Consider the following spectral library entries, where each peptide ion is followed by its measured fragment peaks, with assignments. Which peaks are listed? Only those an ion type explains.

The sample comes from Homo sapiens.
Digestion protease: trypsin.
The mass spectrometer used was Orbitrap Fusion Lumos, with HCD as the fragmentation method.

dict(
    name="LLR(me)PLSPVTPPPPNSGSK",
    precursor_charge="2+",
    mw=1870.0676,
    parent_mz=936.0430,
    moz=np.array([129.1029,147.1135,227.1773,291.1672,378.2007,397.2939,487.3181,496.3217,544.8475,589.2986,593.3758,607.4317,668.3386,686.3508,694.4648,765.3911,783.4039,862.4523,862.5906,862.9926,863.4319,880.4570,890.5852,927.0430,927.5379,963.6398,973.6222,981.5029,991.6335,1070.6689,1177.6246,1185.7419,1474.7894,1493.8837,1494.8837]),
    height=np.array([7,3,4,5,12,10,4,4,6,4,11,4,5,38,5,4,26,5,8,4,5,90,14,11,22,11,15,7,100,4,10,6,8,6,7]),
    ion=["y1-H2O","y1","b2","y3","y4","b3","b9-H2O^2","b9^2","b10^2","y6","b11^2","b5","y7-H2O","y7","b6","y8-H2O","y8","y9-H2O","a8","b17^2","y9-NH3","y9","b8","p-H2O^2","p-NH3^2","a9","b9-H2O","y10","b9","b10-H2O","y12","b11","y15","b14","b14 M+1"]
)
Reliability: 90%

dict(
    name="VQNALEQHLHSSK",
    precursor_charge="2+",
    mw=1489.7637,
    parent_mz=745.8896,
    moz=np.array([129.1024,211.1086,228.1349,321.1780,342.1790,413.2177,708.3857,965.4904,1078.5647,1149.6069,1263.6527]),
    height=np.array([35,37,100,45,33,37,56,41,66,36,72]),
    ion=["y1-H2O","b2-NH3","b2","y3","b3","b4","y6","y8","y9","y10","y11"]
)
Reliability: 99%

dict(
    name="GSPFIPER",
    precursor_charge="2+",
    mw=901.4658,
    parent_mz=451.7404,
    moz=np.array([120.0813,145.0615,158.0934,175.1197,217.1346,224.1040,227.1033,233.1660,245.1298,261.1615,304.1645,358.2142,361.1894,371.1731,379.7155,383.2046,384.1895,389.1841,401.2164,442.7378,514.3008,661.3704,758.4232]),
    height=np.array([10,5,2,24,49,5,2,2,58,2,1,8,2,1,50,2,11,3,100,2,70,72,31]),
    ion=["imm. F","b2","y1-NH3","y1","int(PF-CO)","b3-H2O","int(PE)","int(FI-CO)","int(PF)","int(FI)","y2","int(PFI)","a4","b4-H2O","y6^2","y3-H2O","y3-NH3","b4","y3","p-H2O^2","y4","y5","y6"]
)
Reliability: 99%

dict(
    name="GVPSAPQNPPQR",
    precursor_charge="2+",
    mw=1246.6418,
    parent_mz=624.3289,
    moz=np.array([129.1025,175.1195,238.1197,256.1298,400.2333,418.7248,454.2421,497.2854,546.2856,611.3266,739.3848,836.4411,907.4783,994.5100,1091.5646]),
    height=np.array([36,18,38,18,11,26,23,29,80,8,10,100,15,27,19]),
    ion=["a2","y1","int(PSA-H2O)","int(PSA)","y3","y7^2","y8^2","y4","y10^2","y5","y6","y7","y8","y9","y10"]
)
Reliability: 99%